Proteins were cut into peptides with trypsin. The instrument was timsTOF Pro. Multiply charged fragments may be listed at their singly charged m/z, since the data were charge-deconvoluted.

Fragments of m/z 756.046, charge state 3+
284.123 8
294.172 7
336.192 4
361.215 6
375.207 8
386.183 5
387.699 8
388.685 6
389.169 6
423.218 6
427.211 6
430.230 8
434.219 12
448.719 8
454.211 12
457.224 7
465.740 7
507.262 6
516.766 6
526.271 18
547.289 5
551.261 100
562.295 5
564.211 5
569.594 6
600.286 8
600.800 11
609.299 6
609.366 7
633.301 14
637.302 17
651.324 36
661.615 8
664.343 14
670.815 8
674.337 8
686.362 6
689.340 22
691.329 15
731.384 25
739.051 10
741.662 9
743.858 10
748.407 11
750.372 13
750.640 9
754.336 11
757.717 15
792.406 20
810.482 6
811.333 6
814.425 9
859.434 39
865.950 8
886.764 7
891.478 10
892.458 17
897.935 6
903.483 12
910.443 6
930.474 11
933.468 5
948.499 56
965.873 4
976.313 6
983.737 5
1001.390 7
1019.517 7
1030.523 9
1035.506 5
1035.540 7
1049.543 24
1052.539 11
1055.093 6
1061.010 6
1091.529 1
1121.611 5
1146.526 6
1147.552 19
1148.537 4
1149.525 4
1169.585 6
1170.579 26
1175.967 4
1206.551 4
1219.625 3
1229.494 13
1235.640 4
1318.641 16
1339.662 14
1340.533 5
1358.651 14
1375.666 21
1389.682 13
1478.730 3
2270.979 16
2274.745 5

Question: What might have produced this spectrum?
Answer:
  GGIRPSYQATDATGVQLPC[Carbamidomethyl]FK (prob. 0.99)

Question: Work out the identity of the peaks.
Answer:
454.21 → y3
551.26 → y4
664.34 → y5
792.41 → y6
891.48 → y7
948.50 → y8
1049.54 → y9
731.38 → b7
859.43 → b8
430.23 → b8^2+
930.47 → b9
465.74 → b9^2+
609.30 → b12^2+
1318.64 → b13
1375.67 → b14
516.77 → y9-NH3^2+
1389.68 → y13-H2O
457.22 → b9-NH3^2+
507.26 → b10-H2O^2+
600.29 → b12-H2O^2+
1358.65 → b14-NH3
750.37 → precursor-NH3^3+
389.17 → internal-TDAT

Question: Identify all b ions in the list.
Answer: b7, b8, b9, b12, b13 and b14.

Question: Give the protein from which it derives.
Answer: Cilia- and flagella- associated protein 210 (Cfap210, A0JLY1), residues 507 to 527.

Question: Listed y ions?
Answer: y3, y4, y5, y6, y7, y8 and y9.

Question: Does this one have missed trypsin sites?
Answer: None.